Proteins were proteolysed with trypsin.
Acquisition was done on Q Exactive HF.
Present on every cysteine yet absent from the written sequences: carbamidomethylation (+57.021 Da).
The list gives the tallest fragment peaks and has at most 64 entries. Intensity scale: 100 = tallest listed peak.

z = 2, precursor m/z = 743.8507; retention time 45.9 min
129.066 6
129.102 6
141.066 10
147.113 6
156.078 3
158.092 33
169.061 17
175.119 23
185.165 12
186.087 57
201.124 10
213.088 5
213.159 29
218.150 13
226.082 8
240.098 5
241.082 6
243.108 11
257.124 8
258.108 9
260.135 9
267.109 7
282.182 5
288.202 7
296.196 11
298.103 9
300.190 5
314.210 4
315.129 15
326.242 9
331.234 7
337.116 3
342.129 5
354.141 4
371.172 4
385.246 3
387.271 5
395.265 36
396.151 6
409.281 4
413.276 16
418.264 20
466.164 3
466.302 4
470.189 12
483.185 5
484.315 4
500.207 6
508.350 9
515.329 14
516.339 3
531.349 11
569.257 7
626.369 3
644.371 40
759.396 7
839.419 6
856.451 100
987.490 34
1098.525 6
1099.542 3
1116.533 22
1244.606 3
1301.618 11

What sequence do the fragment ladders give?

The neutral mass calculated from the precursor m/z 743.8507 and charge 2+ is 1485.687 Da.

y series from the C-terminal end, starting value H2O + H+ (19.018):
y1 175.119: +156.101 = R
y2 288.202: +113.083 = L/I
y3 387.271: +99.069 = V
y4 515.329: +128.058 = Q
y5 644.371: +129.042 = E
y6 759.396: +115.025 = D
y7 856.451: +97.055 = P
y8 987.490: +131.039 = M
y9 1116.533: +129.043 = E
y11 1301.618: +185.085 = a mass that would fit A + N, or G + Q
Remaining mass between the last y ion and MH+: 185.08 = a mass that would fit A + N, or G + Q

From a start of one proton (1.007), the b ions read from the N-terminal end:
b2 186.087: +185.080 = a mass that would fit A + N, or G + Q
b3 243.108: +57.021 = G
b5 500.207: +257.099 = a mass that would fit A + W, or C(+57.02) + P, or E + Q

Given the precursor mass, the b ion at 243.108 and the y ion at 1116.533 break bonds that are 128.06 apart: Q

What the steps support is [185.080]GQEMPDEQVLR; they leave the rest open. Each L may be isoleucine.

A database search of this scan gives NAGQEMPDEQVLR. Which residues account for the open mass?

185.080 Da is NA, whose residues add up to 185.080.
Whole peptide: calculated 1485.688 Da, measured 1485.687.

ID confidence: very high, 99%
Matched peaks:
| m/z | ion |
|---|---|
| 129.07 | AG internal |
| 158.09 | a2 |
| 169.06 | b2-NH3 |
| 175.12 | y1 |
| 185.17 | VL-CO internal |
| 186.09 | b2 |
| 213.09 | PD internal |
| 213.16 | VL internal |
| 226.08 | b3-NH3 |
| 240.10 | QE-H2O internal |
| 243.11 | b3 |
| 257.12 | AGQ internal |
| 258.11 | QE internal |
| 288.20 | y2 |
| 315.13 | GQE internal |
| 342.13 | PDE internal |
| 354.14 | b4-NH3 |
| 387.27 | y3 |
| 470.19 | PDEQ internal |
| 483.19 | b5-NH3 |
| 500.21 | b5 |
| 515.33 | y4 |
| 569.26 | PDEQV internal |
| 644.37 | y5 |
| 759.40 | y6 |
| 839.42 | y7-NH3 |
| 856.45 | y7 |
| 987.49 | y8 |
| 1098.53 | y9-H2O |
| 1116.53 | y9 |
| 1301.62 | y11 |